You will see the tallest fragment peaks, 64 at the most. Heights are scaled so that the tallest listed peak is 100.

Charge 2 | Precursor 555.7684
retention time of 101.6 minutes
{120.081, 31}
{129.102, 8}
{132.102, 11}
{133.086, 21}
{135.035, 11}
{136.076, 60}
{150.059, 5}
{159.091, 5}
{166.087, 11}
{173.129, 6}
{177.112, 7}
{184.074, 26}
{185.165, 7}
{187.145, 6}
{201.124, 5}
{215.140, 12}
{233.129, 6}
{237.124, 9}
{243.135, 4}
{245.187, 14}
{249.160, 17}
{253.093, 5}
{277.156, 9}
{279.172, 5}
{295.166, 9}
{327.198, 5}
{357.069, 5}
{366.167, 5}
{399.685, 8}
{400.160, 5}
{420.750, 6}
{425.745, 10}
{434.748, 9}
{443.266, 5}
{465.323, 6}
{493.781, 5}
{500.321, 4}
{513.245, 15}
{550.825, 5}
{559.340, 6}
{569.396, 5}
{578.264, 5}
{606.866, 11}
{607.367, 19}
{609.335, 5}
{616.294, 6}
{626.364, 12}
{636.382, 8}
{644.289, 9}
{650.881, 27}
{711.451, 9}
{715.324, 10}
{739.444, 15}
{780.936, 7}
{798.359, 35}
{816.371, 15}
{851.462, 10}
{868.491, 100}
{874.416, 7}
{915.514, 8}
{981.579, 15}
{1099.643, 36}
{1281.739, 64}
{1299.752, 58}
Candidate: HDFIMATYL
Posterior probability: 0.99
Could also be: none
Mods: none; Formula: C52H75N11O14S; Explained intensity: 25%; Cleavages seen: 7 of 8; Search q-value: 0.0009; Protein match: ATP-binding cassette sub-family E member 1 (ABCE1, P61221); Position in protein: 520-528; Organism: Homo sapiens; Precursor neutral mass: 1109.522 Da; Residues whose order the peaks leave open: H1-D2
What each peak is: imm F 120.081; y1 132.102; imm Y 136.076; b2 253.093; y2-H2O 277.156; y2 295.166; b7-H2O++ 399.685; b3 400.160; b4 513.245; a5 616.294; b5 644.289; b6 715.324; b7-H2O 798.359; b7 816.371

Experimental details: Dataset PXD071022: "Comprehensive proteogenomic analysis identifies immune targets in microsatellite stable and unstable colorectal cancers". The sample analysed here came from Homo sapiens. Recorded for this sample: material: primary tumor tissue (colon); clinical group: colorectal adenocarcinoma; extract: HLA class I peptides (W6/32 immunoprecipitation). The peptides were measured without protease digestion. Mass spectrometer: Orbitrap Ascend.